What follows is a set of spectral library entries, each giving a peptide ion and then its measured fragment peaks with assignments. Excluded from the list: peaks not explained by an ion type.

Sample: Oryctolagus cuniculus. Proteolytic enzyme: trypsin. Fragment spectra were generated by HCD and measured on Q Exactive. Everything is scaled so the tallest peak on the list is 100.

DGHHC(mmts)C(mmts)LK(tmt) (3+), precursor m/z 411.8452
110.0715 = 100% "immonium H"
376.2754 = 93% "y1"
310.1142 = 34% "b3"
489.3593 = 26% "y2"
230.1700 = 25% "intact tag"
447.1731 = 23% "b4"
419.1782 = 16% "a4"
638.3562 = 9% "y3"
224.0903 = 8% "b4^2"
292.1035 = 8% "b3-18"
596.1691 = 7% "b5"
787.3543 = 7% "y4"
275.1244 = 6% "internal-HH"
195.0877 = 6% "internal-GH"
287.0629 = 5% "internal-HC(mmts)"
145.0607 = 5% "a2"
332.1452 = 4% "internal-GHH"
282.1192 = 4% "a3"
247.1301 = 4% "internal-HH-28"
429.1623 = 4% "b4-18"
359.2487 = 4% "y1-17"
568.1737 = 3% "a5"
298.5891 = 3% "b5^2"
Match confidence: firm

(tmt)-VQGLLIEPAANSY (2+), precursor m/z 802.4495
740.4855 = 100% "b5"
627.4026 = 78% "b4"
169.0969 = 59% "internal-PA"
853.5665 = 40% "b6"
329.2386 = 37% "b1"
457.2961 = 33% "b2"
514.3154 = 31% "b3"
230.1702 = 28% "intact tag"
982.6099 = 20% "b7"
141.1022 = 20% "internal-PA-28"
Match confidence: firm

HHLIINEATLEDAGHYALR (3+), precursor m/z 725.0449
110.0716 = 100% "immonium H"
275.1248 = 40% "b2"
787.4211 = 27% "y7"
370.1971 = 26% "b3-18"
501.2909 = 23% "b4"
902.4489 = 22% "y8"
522.3035 = 22% "y4"
388.2088 = 22% "b3"
1031.4924 = 22% "y9"
244.0921 = 19% "internal-NE"
102.0553 = 14% "immonium E"
175.1188 = 12% "y1"
251.1500 = 12% "b4^2"
136.0756 = 10% "immonium Y"
Match confidence: firm

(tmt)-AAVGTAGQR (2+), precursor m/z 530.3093
175.1188 = 100% "y1"
230.1699 = 99% "intact tag"
372.2440 = 62% "b2"
301.2073 = 51% "b1"
629.3812 = 48% "b5"
158.0924 = 40% "y1-17"
471.3126 = 38% "b3"
273.2118 = 35% "a1"
589.3041 = 29% "y6"
528.3329 = 28% "b4"
186.0872 = 26% "internal-GQ"
757.4407 = 23% "b7"
759.4089 = 23% "y8"
700.4180 = 22% "b6"
112.0872 = 19% "immonium R-17"
688.3723 = 19% "y7"
101.0713 = 18% "immonium Q"
344.2491 = 18% "a2"
343.1721 = 17% "y3-17"
286.1501 = 16% "y2-17"
601.3867 = 15% "a5"
611.3712 = 13% "b5-18"
443.3179 = 12% "a3"
414.2091 = 11% "y4-17"
672.4258 = 10% "a6"
572.2783 = 9% "y6-17"
Match confidence: firm